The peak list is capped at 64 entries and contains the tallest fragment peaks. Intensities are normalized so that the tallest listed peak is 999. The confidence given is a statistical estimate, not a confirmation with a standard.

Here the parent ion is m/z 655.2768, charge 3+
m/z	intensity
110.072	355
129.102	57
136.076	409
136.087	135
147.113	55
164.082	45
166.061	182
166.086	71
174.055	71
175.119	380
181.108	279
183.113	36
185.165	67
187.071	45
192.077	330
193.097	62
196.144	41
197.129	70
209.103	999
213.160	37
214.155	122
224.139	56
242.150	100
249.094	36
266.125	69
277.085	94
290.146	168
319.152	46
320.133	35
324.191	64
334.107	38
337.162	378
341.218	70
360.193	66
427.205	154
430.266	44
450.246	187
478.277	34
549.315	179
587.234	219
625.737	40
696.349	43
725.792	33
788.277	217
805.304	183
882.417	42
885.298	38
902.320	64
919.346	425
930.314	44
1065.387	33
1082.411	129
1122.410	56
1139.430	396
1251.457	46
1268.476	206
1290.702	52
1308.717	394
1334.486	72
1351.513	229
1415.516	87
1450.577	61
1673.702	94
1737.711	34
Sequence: AHQLVM(ox)EGYNW(diox)C(cam)HDR [90%]
Chemical formula: C82H118N26O27S2 | Monoisotopic mass: 1962.8101 Da | Mass error: -0.8 ppm | Bonds covered: 13 of 14 | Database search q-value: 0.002 | Precursor neutral mass: 1962.809 Da | Order taken from the database: A1-H2
Marked peaks: {"H immonium": 110.07, "Y immonium": 136.08, "y1": 175.12, "a2": 181.11, "int LV-CO": 185.17, "int EG": 187.07, "b2": 209.10, "int LV": 213.16, "int QL-CO": 214.16, "int QL": 242.15, "int HQ": 266.13, "int M(ox)E": 277.09, "y2": 290.15, "b3-H2O": 319.15, "b3-NH3": 320.13, "int M(ox)EG": 334.11, "b3": 337.16, "int QLV": 341.22, "int LVM(ox)": 360.19, "y3": 427.21, "b4": 450.25, "int HQLV": 478.28, "b5": 549.32, "y4": 587.23, "y9-H2O^2": 625.74, "b6": 696.35, "y5-NH3": 788.28, "y5": 805.30, "b8": 882.42, "y6-NH3": 902.32, "y6": 919.35, "y7-NH3": 1065.39, "y7": 1082.41, "y8-NH3": 1122.41, "y8": 1139.43, "y9-NH3": 1251.46, "y9": 1268.48, "y10-CH4SO": 1351.51, "y10": 1415.52, "y11-CH4SO": 1450.58, "y13-H2O": 1737.71}

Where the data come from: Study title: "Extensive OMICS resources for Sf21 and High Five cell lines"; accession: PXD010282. Species listed for the study: Spodoptera frugiperda and Trichoplusia ni. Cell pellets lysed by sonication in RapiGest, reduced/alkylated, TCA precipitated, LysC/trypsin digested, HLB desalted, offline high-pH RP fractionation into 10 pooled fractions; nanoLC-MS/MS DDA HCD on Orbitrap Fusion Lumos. Sample conditions: strain: Sf21; material: cells; extract: tryptic peptides, high pH reversed-phase prefractionated; method: MaxQuant Andromeda peak list, HCD FTMS. The digestion used trypsin. These are deconvoluted peaks, so an ion of higher charge, the precursor included, can appear at its 1+ m/z.